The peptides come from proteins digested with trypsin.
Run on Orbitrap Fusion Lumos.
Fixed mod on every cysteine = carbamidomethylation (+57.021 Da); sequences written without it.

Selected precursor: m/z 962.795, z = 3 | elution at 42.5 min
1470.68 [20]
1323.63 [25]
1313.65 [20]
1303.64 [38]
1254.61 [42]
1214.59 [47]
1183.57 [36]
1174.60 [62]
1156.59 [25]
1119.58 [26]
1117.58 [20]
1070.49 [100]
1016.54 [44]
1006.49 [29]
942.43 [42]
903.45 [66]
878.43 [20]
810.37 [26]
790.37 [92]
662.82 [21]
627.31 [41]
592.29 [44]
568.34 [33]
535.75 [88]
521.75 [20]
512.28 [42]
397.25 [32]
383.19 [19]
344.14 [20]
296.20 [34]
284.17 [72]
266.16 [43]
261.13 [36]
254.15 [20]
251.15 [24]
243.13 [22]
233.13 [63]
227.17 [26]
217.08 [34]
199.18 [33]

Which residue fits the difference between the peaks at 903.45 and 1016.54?
A gap of 113.09 fits leucine or isoleucine (L/I), residue mass 113.08.

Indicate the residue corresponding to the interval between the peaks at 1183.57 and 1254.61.
Observed 71.04, residue mass 71.04, matched to alanine (A).

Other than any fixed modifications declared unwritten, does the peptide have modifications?
Yes, modified as follows: oxidation on M1.

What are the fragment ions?
y2 +HK	284.17
y3 +L	397.25
y4 +D	512.28
y5 +D	627.31
y6 +Y	790.37
y7 +L	903.45
y8 +L	1016.54
y9 +T	1117.58
y10 +G	1174.60
y11 +E	1303.64
y23 2+	1313.65
b2 +M[Oxidation]L	261.13
b8	942.43
b9 +Q	1070.49
b9 2+	535.75
b10 +L	1183.57
b10 2+	592.29
b11 +A	1254.61
b13 +SE	1470.68
y2-H2O	266.16
y10-H2O	1156.59
b8-CH4SO	878.43
b9-CH4SO	1006.49
b10-CH4SO	1119.58
b12-H2O	1323.63
a2	233.13
int. LL-CO	199.18
int. SE	217.08
int. LL	227.17
int. EL	243.13
int. HL	251.15
int. DDL	344.14

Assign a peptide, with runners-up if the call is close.
M[Oxidation]LTQSHLDQLASELEGTLLYDDLHK (90%)

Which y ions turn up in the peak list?
y2, y3, y4, y5, y6, y7, y8, y9, y10, y11 and y23.

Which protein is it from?
D-lactate dehydrogenase (Cytochrome) (Fjoh_2129, A5FI06), residues 1 to 25.

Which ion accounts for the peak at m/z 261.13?
m/z 261.13 is due to b2, that is, the first 2 residues (ML), charge 1+.